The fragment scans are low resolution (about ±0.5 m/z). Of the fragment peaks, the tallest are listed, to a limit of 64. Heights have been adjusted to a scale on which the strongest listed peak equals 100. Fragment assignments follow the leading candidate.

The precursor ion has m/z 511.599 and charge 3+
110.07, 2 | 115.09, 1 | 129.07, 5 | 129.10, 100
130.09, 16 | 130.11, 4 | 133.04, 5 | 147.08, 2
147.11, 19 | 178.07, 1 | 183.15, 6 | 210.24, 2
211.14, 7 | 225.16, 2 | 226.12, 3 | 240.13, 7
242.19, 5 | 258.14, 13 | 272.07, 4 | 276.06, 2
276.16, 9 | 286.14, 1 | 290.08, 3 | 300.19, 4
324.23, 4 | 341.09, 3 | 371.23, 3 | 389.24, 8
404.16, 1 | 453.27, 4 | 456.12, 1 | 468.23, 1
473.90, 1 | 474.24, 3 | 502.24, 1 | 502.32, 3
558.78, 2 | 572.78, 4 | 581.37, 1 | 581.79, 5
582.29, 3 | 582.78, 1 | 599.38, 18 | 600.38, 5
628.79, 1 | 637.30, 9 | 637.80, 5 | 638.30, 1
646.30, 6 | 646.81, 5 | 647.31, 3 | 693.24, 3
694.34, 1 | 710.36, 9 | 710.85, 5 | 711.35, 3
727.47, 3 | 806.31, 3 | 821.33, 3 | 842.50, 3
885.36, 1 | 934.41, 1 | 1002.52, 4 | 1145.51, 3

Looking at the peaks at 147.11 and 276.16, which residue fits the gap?
The separation is 129.05, consistent with glutamate (E) at residue mass 129.04.

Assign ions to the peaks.
129.10 y1-H2O; 147.11 y1; 225.16 b2-NH3; 242.19 b2; 258.14 y2-H2O; 276.16 y2; 371.23 b3; 581.79 y9^2; 637.30 y10-H2O^2; 646.30 y10^2; 710.36 y11^2 or b5-NH3; 727.47 b5

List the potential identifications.
IQEY(ph)IIAFAKEK, probability 0.99

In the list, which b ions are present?
b2, b3 and b5.

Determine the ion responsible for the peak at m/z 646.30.
The ion y10^2 accounts for m/z 646.30: the last 10 residues (EYIIAFAKEK), charge 2+.